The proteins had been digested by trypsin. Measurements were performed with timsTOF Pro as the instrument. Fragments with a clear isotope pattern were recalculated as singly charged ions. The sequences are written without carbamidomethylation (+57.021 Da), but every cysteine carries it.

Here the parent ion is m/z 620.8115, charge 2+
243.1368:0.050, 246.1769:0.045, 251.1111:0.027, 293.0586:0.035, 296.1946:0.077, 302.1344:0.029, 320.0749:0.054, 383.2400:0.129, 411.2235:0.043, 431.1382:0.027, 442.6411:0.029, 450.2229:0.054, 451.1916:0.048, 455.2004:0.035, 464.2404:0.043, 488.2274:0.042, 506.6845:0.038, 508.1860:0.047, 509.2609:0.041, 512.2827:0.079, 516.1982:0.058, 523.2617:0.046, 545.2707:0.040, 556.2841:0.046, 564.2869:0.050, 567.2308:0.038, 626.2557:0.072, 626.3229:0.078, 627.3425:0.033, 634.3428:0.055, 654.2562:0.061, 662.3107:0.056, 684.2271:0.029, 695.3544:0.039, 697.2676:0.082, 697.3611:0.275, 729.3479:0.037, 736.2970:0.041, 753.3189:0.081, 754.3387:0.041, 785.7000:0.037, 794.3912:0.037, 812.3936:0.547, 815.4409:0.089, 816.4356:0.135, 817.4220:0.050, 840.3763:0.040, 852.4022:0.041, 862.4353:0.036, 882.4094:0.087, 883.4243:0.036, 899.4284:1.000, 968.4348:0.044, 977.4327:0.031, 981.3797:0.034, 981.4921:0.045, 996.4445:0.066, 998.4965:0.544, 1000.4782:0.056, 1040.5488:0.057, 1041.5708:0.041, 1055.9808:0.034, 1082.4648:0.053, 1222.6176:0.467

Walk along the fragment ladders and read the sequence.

The 2+ precursor ion, m/z 620.8115, has neutral mass 1239.608 Da.

Stepping through the y ions from the C-terminus, beginning from water plus a proton (19.018):
y2 246.1769: +227.1591 = a mass that would fit K + V
y3 383.2400: +137.0631 = H
y4 512.2827: +129.0427 = perhaps E
y5 626.3229: +114.0402 = N
y6 697.3611: +71.0382 = A
y7 812.3936: +115.0325 = D
y8 899.4284: +87.0348 = S
y9 998.4965: +99.0681 = V
From the final y ion to the whole peptide (MH+): 242.12 = a mass that would fit E + L/I, or K + N, or N + Q

b ions, from the N-terminus, starting at a proton (1.007):
b2 243.1368: +242.1295 = a mass that would fit E + L/I, or K + N
b 729.3479: +486.2111 = a gap (residues unknown)

From these steps alone: [242.1295]VSDAN[129.0427]H[227.1591].

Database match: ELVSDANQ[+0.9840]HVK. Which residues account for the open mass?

242.1295 = EL (calculated 242.127)
129.0427 = Q[+0.9840] (calculated 129.043)
227.1591 = VK (calculated 227.163)
Total: 1239.610 Da calculated, 1239.608 Da from the precursor.

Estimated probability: 98%
Fragment assignments:
b2 243.1368
y2 246.1769
int VSD 302.1344
y3 383.2400
b4-H2O 411.2235
y8++ 450.2229
y4 512.2827
y10++ 556.2841
y5 626.3229
y6 697.3611
b7 729.3479
y7-H2O 794.3912
y7 812.3936
b8-H2O 840.3763
y8-NH3 882.4094
y8 899.4284
b9-H2O 977.4327
y9 998.4965